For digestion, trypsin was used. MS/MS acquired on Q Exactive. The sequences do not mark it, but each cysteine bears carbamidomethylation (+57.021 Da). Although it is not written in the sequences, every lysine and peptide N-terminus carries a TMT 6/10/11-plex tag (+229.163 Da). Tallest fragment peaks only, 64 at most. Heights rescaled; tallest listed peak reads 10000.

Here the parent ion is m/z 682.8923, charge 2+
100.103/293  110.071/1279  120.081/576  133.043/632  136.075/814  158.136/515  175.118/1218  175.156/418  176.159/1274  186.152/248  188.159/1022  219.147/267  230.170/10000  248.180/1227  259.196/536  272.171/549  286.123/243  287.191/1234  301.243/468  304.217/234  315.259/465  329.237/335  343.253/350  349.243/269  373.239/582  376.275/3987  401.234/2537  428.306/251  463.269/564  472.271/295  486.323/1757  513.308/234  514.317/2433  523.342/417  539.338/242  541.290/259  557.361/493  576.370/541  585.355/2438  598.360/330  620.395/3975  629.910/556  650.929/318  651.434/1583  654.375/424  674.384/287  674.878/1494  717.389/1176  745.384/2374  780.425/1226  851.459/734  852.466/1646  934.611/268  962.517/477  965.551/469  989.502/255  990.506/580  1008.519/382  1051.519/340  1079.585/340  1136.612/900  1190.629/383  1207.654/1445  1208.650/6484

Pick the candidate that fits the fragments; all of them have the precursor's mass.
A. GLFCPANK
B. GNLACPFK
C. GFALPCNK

GNLACPFK, choice B.

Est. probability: 99%
Labelled peaks: 230.170 (intact tag) | 376.275 (y(1)) | 620.395 (y(3)) | 401.234 (b(2)) | 585.355 (b(4)) | 514.317 (b(3)) | 745.384 (b(5)) | 486.323 (a(3)) | 287.191 (b(1)) | 780.425 (y(4)) | 717.389 (a(5)) | 851.459 (y(5)) | 133.043 (C(cam) immonium) | 373.239 (a(2)) | 120.081 (F immonium) | 259.196 (a(1)) | 557.361 (a(4)) | 523.342 (y(2)) | 989.502 (b(7))